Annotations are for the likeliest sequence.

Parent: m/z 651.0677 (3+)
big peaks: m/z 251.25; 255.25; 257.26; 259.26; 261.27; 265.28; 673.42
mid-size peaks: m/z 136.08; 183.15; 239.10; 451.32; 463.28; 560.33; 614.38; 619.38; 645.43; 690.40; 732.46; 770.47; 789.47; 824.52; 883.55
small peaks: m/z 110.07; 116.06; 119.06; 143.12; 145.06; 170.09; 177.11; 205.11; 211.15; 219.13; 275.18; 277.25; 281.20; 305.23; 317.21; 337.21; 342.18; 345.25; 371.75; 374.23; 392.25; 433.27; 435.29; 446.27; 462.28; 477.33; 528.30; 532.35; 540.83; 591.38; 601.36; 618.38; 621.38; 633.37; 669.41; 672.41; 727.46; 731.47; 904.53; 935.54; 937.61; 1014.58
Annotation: y1 +K(+304.21) at 451.32, y2 +Y at 614.38, y3 +I at 727.46, y4 +P at 824.52, y5 +L at 937.61, y7 2+ +IM at 591.38, b1 +(+304.21)-S at 392.25, b2 +A at 463.28, b3 +P at 560.33, b4 +L at 673.42, b5 +P at 770.47, b6 +I at 883.55, b7 +M at 1014.58, a2 at 435.29, a3 at 532.35, a4 at 645.43, internal PIM at 342.18, imm(Y) at 136.08
Best match: (+304.21)-SAPLPIMLPIYK(+304.21)
Assignment confidence: 0.99
Other contenders: -
Modified residues: a TMTpro tag on the N-terminus and a TMTpro tag on K12; Calculated monoisotopic mass: 1950.1873 Da; Share of listed intensity explained: 30%; Bonds covered: 11 of 11; Source protein: Glycerol-3-phosphate dehydrogenase (Gpd2, G3HT22); Species: Cricetulus griseus; Precursor neutral mass: 1950.181 Da; Peptide ends: one end was not made by the enzyme; Order not fixed by the main ion series: none

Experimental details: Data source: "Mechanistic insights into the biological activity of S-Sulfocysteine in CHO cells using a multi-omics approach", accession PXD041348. The specimen is from Cricetulus griseus. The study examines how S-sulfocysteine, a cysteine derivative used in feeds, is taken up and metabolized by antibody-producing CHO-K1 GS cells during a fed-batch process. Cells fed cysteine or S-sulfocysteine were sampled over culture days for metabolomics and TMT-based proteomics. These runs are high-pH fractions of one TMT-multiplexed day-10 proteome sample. The proteins had been digested by trypsin. The experiment used timsTOF Pro as its mass spectrometer.